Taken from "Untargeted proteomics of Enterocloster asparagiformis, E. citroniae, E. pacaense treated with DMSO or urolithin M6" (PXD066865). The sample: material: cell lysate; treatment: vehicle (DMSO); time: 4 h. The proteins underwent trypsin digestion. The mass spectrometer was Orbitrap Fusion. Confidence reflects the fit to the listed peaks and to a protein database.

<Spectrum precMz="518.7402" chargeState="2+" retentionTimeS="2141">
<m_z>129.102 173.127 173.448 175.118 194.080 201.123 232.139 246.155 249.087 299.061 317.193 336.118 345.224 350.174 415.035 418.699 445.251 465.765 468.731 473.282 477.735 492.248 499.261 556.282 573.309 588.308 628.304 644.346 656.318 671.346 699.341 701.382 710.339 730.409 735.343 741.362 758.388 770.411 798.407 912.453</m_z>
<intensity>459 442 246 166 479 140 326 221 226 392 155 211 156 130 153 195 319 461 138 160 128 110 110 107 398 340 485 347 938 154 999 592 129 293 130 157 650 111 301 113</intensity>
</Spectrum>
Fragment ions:
175.118	y1
232.139	y2
345.224	y3
418.699	y7 2+
473.282	y4
588.308	y5
671.346	y6-CH4SO
735.343	y6
Matches:
1. EATM(ox)DQLGR	90%
Mods: oxidation on M4
Chemical formula: C40H69N13O17S
Theoretical neutral mass: 1035.4655 Da
Error: +0.3 ppm
Matched intensity: 14%
Cleavages seen: 7 of 8
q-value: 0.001
Protein: Chaperonin GroEL (groL, C0CXN0)
Location: 309-317
Stretches of unproven order: E1-A2